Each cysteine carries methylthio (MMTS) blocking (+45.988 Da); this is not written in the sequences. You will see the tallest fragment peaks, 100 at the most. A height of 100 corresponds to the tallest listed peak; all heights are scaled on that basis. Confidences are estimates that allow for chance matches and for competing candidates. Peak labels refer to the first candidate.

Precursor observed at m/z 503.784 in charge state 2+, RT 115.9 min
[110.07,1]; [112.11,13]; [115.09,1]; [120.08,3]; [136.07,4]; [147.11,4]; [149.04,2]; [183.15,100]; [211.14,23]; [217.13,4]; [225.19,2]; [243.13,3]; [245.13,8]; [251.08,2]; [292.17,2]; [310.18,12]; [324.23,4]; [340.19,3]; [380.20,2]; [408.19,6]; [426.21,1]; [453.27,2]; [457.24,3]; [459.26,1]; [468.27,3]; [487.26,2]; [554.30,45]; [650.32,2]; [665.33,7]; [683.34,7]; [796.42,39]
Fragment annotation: 147.11 (y1); 310.18 (y2); 457.24 (y3); 554.30 (y4); 683.34 (y5); 796.42 (y6); 211.14 (b2); 324.23 (b3); 453.27 (b4); 665.33 (y5-H2O); 183.15 (a2); 243.13 (int. LE); 245.13 (int. PF); 340.19 (int. LEP); 408.19 (int. PFY); 487.26 (int. LEPF); 120.08 (immonium F)
Proposed peptide: (+26)-AILEPFYK
Reliability: more likely than not, 80%
Next best: anything else [less likely, 20%]
Neutral mass: 1005.553 Da

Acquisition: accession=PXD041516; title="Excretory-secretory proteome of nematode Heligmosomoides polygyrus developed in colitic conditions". Source species: Heligmosomoides polygyrus bakeri. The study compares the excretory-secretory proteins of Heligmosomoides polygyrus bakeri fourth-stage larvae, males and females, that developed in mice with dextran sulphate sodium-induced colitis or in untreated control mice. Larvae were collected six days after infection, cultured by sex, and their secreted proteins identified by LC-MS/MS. Sample conditions: material: excretory-secretory products; time: L4 stage (6 days post infection). Enzyme used for proteolysis: trypsin. The spectra were recorded on LTQ Orbitrap Elite.